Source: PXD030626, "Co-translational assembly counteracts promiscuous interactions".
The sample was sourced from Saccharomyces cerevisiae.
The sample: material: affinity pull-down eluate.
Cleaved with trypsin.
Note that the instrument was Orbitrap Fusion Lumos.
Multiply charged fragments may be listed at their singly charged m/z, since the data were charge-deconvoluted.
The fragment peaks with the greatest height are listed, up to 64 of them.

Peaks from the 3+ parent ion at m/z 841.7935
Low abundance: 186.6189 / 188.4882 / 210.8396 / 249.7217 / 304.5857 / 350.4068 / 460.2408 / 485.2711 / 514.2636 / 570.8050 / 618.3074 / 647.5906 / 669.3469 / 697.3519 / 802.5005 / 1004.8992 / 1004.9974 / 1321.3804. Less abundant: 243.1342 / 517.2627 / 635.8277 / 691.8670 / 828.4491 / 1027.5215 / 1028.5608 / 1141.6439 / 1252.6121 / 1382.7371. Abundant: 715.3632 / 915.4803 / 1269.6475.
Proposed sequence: LNSGITNNNVLELLLSLPTGPESK [fairly confident, 90%]
Modified residues: none
Elemental formula: C110H187N29O38
Theoretical neutral mass: 2522.3592 Da
Precursor error: -0.2 ppm
Backbone bonds with an ion: 11 of 23
Protein match: Protein SMY2 (SMY2, P32909)
Organism: Saccharomyces cerevisiae
Order not shown by the fragments: L1-I5, T6-V10, L11-E12, P21-K24
Fragment matches: 243.13 internal LE, 460.24 y4, 485.27 b5, 517.26 y5, 618.31 y6, 697.35 y7-H2O, 715.36 y7, 828.45 y8, 915.48 y9, 1027.52 b10, 1028.56 y10, 1141.64 y11, 1252.61 b12-NH3, 1269.65 b12, 1382.74 b13